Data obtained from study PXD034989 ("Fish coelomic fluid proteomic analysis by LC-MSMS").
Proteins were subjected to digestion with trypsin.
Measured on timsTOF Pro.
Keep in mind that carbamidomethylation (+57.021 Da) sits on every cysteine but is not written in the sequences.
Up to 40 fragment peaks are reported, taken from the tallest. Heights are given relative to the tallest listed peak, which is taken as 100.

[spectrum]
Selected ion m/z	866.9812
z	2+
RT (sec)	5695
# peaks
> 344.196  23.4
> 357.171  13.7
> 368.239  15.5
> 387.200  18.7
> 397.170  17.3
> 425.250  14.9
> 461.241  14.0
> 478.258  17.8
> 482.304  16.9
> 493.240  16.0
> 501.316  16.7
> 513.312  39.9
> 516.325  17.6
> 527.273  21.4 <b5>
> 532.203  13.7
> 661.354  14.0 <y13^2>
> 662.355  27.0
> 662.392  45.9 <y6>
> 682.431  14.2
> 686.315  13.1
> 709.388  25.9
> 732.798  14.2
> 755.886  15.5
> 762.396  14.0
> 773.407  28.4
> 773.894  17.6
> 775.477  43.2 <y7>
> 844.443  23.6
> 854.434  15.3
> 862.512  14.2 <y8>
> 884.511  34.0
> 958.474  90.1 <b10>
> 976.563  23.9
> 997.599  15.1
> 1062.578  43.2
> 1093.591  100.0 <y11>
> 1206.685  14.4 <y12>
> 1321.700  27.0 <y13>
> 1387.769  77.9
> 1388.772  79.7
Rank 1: NLIADLGSSSIGILGFR
ID confidence: 0.90
Modifications: none | Theoretical neutral mass: 1731.9519 Da | Mass error: -2.4 ppm